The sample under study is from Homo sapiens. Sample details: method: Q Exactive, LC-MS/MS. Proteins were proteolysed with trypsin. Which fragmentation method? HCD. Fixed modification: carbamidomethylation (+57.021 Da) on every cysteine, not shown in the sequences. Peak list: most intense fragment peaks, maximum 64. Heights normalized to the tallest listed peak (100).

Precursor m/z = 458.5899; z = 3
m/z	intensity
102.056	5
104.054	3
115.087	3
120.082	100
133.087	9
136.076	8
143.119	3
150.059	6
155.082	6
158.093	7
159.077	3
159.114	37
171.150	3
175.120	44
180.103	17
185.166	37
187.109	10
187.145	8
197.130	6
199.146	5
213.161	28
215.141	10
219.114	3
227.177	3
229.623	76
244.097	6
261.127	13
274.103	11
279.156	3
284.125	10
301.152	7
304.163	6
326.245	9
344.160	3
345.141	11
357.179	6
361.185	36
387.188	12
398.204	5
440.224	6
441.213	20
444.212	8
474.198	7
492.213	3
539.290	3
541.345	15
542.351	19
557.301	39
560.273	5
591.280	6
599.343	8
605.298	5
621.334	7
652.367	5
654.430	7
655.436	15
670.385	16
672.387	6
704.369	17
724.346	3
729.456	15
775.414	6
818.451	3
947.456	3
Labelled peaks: 102.056: Imm-E; 120.082: Imm-F; 155.082: internal PG; 158.093: y1-NH3; 159.077: internal TG; 175.120: y1; 185.166: a2; 187.145: internal IT-CO; 197.130: internal VP; 213.161: b2; 215.141: internal IT; 219.114: internal AF; 227.177: internal II; 229.623: y4++; 274.103: internal TGD; 279.156: y5++; 284.125: internal PGE; 304.163: y2; 326.245: b3; 344.160: y3-NH3; 345.141: internal TGDA; 361.185: y3; 387.188: internal ITGD; 440.224: y4-H2O; 441.213: y4-NH3; 557.301: y5; 599.343: b6; 652.367: b7-H2O; 670.385: b7; 775.414: y7; 947.456: y9
Possible peptides:
- VIITGDAFVPGER 0.99
Modified residues: none | Precursor mass error: +9.3 ppm | Matched intensity: 65% | Cleavages seen: 10 of 12 | Protein: Lysocardiolipin acyltransferase 1 (LCLAT1, Q6UWP7) | Organism: Homo sapiens | Measured neutral mass: 1372.748 Da | Stretches of unproven order: V1-I2, G5-D6